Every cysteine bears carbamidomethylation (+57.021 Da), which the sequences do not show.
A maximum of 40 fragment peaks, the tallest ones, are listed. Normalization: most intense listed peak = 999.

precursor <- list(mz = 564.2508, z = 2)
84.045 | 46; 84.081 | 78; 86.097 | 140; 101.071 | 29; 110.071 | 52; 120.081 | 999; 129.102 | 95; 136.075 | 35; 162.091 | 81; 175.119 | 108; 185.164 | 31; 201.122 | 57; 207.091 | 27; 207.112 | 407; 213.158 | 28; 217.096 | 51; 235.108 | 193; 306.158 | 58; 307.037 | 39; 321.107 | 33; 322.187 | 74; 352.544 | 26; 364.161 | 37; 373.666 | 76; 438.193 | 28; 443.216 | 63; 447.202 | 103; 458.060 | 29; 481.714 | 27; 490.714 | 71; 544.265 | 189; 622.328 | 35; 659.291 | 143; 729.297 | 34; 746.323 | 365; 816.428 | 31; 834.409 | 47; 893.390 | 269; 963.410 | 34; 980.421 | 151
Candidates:
#1 FSFSDTHMR (prob. 99%)
Matched intensity: 78%
Bond coverage: 8 of 8
Taxon: Bacillus atrophaeus
Residues the ladder does not order: none
Annotation: 120.081 imm F; 207.112 a2; 746.323 y6; 893.390 y7; 235.108 b2; 544.265 y4; 980.421 y8; 659.291 y5; 175.119 y1; 447.202 y7 2+; 373.666 y6 2+; 490.714 y8 2+; 443.216 y3; 306.158 y2; 110.071 imm H; 217.096 b2-H2O; 364.161 b3-H2O; 729.297 y6-NH3; 438.193 y7-H2O 2+; 481.714 y8-H2O 2+

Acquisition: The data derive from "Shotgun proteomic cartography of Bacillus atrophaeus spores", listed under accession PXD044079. The origin of the sample is Bacillus atrophaeus ATCC 9372. Experimental condition: strain: ATCC 9372; material: spores; extract: SDS-PAGE single band, trypsin digest. Digestion: trypsin. The experiment used Q Exactive HF as its mass spectrometer.